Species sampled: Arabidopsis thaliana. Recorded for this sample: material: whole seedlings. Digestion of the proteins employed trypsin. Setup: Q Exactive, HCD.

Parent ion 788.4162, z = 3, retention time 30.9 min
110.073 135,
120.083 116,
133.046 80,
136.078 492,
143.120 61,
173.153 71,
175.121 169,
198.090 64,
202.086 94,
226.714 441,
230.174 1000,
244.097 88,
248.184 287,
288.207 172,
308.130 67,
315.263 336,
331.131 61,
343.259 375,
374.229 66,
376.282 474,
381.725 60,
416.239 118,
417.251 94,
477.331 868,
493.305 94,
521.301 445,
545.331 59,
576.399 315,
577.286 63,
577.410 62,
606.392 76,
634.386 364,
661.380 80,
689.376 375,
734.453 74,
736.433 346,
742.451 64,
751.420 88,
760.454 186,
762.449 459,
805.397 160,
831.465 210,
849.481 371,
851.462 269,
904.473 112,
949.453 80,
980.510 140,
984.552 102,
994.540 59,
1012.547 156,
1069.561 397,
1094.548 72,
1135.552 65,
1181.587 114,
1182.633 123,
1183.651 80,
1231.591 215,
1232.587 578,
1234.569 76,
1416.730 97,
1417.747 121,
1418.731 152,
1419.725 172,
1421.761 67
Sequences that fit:
* (+229.16)-SGFLQSYGLSNEDC(+57.02)VTK(+229.16) - 99%
Formula: C97[13C]8H165N23[15N]2O34S | Monoisotopic mass: 2362.1881 Da | Intensity explained: 58% | Observed mass: 2362.227 Da | Cleavage: one end was not made by the enzyme
Labelled peaks: 120.083 [imm F] | 133.046 [imm C(cam)] | 136.078 [imm Y] | 202.086 [internal SN] | 230.174 [intact tag] | 244.097 [internal NE] | 308.130 [internal SYG] | 331.131 [internal SNE] | 374.229 [b2] | 376.282 [y1] | 477.331 [y2] | 493.305 [a3] | 521.301 [b3] | 576.399 [y3] | 577.410 [y3 M+1] | 606.392 [a4] | 634.386 [b4] | 734.453 [a5] | 736.433 [y4] | 762.449 [b5] | 831.465 [b6-H2O] | 849.481 [b6] | 851.462 [y5] | 980.510 [y6] | 984.552 [a7] | 994.540 [b7-H2O] | 1012.547 [b7] | 1069.561 [b8] | 1094.548 [y7] | 1181.587 [y8]